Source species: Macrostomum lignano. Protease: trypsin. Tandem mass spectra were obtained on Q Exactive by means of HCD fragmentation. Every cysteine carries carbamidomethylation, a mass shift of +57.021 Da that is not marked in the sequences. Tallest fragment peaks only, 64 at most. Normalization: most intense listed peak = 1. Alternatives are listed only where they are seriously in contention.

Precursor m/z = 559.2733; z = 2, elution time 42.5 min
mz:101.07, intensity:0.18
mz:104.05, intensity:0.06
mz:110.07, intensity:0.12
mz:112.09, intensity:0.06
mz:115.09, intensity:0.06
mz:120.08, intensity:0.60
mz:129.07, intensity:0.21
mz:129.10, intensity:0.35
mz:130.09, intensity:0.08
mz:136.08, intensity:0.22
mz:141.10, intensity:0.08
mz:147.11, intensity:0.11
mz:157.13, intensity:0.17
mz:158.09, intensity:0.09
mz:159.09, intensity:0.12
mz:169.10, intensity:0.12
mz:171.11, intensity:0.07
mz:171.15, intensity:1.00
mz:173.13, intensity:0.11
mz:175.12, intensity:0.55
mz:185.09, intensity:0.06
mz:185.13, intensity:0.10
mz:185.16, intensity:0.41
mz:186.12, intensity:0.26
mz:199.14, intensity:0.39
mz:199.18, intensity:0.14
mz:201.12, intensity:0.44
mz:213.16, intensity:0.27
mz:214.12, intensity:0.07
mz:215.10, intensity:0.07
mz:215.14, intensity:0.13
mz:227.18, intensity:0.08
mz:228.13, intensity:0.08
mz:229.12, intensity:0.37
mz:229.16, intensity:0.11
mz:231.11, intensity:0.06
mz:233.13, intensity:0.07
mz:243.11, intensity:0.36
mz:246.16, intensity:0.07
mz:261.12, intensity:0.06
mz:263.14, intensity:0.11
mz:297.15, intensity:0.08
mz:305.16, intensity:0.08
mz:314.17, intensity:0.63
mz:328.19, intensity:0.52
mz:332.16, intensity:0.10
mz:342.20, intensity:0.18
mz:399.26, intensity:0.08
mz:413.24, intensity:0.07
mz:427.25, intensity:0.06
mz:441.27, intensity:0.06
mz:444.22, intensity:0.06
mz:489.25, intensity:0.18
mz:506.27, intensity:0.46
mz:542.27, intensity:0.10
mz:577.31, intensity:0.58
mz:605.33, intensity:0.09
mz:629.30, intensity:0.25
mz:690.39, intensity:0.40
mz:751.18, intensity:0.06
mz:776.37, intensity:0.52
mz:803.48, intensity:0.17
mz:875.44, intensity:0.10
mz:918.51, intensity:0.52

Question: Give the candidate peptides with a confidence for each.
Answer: GANVFSGYFR, probability 0.99

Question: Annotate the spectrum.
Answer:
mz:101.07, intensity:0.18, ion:a2
mz:104.05, intensity:0.06, ion:?
mz:110.07, intensity:0.12, ion:?
mz:112.09, intensity:0.06, ion:immonium R-NH3
mz:115.09, intensity:0.06, ion:?
mz:120.08, intensity:0.60, ion:immonium F
mz:129.07, intensity:0.21, ion:b2
mz:129.10, intensity:0.35, ion:?
mz:130.09, intensity:0.08, ion:?
mz:136.08, intensity:0.22, ion:immonium Y
mz:141.10, intensity:0.08, ion:?
mz:147.11, intensity:0.11, ion:?
mz:157.13, intensity:0.17, ion:?
mz:158.09, intensity:0.09, ion:y1-NH3
mz:159.09, intensity:0.12, ion:?
mz:169.10, intensity:0.12, ion:?
mz:171.11, intensity:0.07, ion:?
mz:171.15, intensity:1.00, ion:?
mz:173.13, intensity:0.11, ion:?
mz:175.12, intensity:0.55, ion:y1
mz:185.09, intensity:0.06, ion:?
mz:185.13, intensity:0.10, ion:?
mz:185.16, intensity:0.41, ion:?
mz:186.12, intensity:0.26, ion:?
mz:199.14, intensity:0.39, ion:?
mz:199.18, intensity:0.14, ion:?
mz:201.12, intensity:0.44, ion:?
mz:213.16, intensity:0.27, ion:?
mz:214.12, intensity:0.07, ion:?
mz:215.10, intensity:0.07, ion:?
mz:215.14, intensity:0.13, ion:?
mz:227.18, intensity:0.08, ion:?
mz:228.13, intensity:0.08, ion:?
mz:229.12, intensity:0.37, ion:?
mz:229.16, intensity:0.11, ion:?
mz:231.11, intensity:0.06, ion:?
mz:233.13, intensity:0.07, ion:?
mz:243.11, intensity:0.36, ion:b3
mz:246.16, intensity:0.07, ion:?
mz:261.12, intensity:0.06, ion:?
mz:263.14, intensity:0.11, ion:?
mz:297.15, intensity:0.08, ion:?
mz:305.16, intensity:0.08, ion:y2-NH3
mz:314.17, intensity:0.63, ion:?
mz:328.19, intensity:0.52, ion:?
mz:332.16, intensity:0.10, ion:?
mz:342.20, intensity:0.18, ion:?
mz:399.26, intensity:0.08, ion:?
mz:413.24, intensity:0.07, ion:?
mz:427.25, intensity:0.06, ion:?
mz:441.27, intensity:0.06, ion:?
mz:444.22, intensity:0.06, ion:?
mz:489.25, intensity:0.18, ion:b5
mz:506.27, intensity:0.46, ion:?
mz:542.27, intensity:0.10, ion:y4
mz:577.31, intensity:0.58, ion:?
mz:605.33, intensity:0.09, ion:?
mz:629.30, intensity:0.25, ion:y5
mz:690.39, intensity:0.40, ion:?
mz:751.18, intensity:0.06, ion:?
mz:776.37, intensity:0.52, ion:y6
mz:803.48, intensity:0.17, ion:?
mz:875.44, intensity:0.10, ion:y7
mz:918.51, intensity:0.52, ion:?

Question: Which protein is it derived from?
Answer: Long-chain-fatty-acid--CoA ligase (BOX15_Mlig017940g2, A0A267G821), residues 507 to 516; it is shared, with other genes numbering 3.

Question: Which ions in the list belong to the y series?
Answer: y1, y4, y5, y6 and y7.

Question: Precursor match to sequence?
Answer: The calculated m/z equals 559.2749; accordingly, the error equals -2.9 ppm.